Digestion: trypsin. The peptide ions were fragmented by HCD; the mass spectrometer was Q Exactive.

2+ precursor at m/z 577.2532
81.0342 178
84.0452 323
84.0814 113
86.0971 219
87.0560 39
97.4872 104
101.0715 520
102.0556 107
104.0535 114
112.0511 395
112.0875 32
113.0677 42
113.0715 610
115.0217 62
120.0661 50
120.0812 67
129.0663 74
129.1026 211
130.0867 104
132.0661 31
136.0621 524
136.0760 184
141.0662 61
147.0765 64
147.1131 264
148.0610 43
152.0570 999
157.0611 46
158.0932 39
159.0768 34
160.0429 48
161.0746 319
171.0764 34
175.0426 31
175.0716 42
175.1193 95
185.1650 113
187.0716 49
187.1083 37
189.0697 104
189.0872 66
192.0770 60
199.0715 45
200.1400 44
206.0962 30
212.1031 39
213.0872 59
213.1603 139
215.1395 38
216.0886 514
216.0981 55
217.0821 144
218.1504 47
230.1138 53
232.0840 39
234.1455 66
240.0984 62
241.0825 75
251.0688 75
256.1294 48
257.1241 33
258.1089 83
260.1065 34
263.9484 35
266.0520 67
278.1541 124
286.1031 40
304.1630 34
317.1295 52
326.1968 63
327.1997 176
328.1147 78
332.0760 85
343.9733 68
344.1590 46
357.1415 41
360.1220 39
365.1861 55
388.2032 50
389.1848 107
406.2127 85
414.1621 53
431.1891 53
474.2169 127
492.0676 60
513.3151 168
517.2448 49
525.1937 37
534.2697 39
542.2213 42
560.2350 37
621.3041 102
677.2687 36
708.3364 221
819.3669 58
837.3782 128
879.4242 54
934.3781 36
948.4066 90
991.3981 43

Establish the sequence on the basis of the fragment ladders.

Precursor (2+) at m/z 577.2532: neutral mass 1152.492 Da.

With water plus a proton (19.018) as the starting point, the y ladder from the C-terminus reads:
y1 147.1131: +128.0953 = K
y2 278.1541: +131.0410 = M
y3 406.2127: +128.0586 = Q
y4 534.2697: +128.0570 = Q
y5 621.3041: +87.0344 = S
y6 708.3364: +87.0323 = S
y7 837.3782: +129.0418 = E
From the final y ion to the full peptide (MH+): 316.12 = a gap that fits C(+57.02) + R (order open)

b series, read from the N-terminus, beginning at a proton (1.007):
b2 189.0697: +188.0624 = a gap that fits G + M, or S + T (order open)
b3 317.1295: +128.0598 = Q

So far the sequence reads <188.0624>QESSQQMK, with masses in place of the unread parts.

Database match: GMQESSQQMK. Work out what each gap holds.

Gap 188.0624 -> GM (188.062)
Total: 1152.490 Da calculated, 1152.492 Da from the precursor.

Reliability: 0.99
Fragment ions:
101.0715  imm(Q)
84.0452  imm(E-18)
161.0746  a2
147.1131  y1
708.3364  y6
129.1026  y1-18
837.3782  y7
474.2169  y8-18^2+
278.1541  y2
104.0535  imm(M)
84.0814  imm(K-17)
102.0556  imm(E)
389.1848  y3-17
189.0697  b2
130.0867  y1-17
621.3041  y5
948.4066  y8-17
406.2127  y3
819.3669  y7-18
317.1295  b3
388.2032  y3-18
517.2448  y4-17
534.2697  y4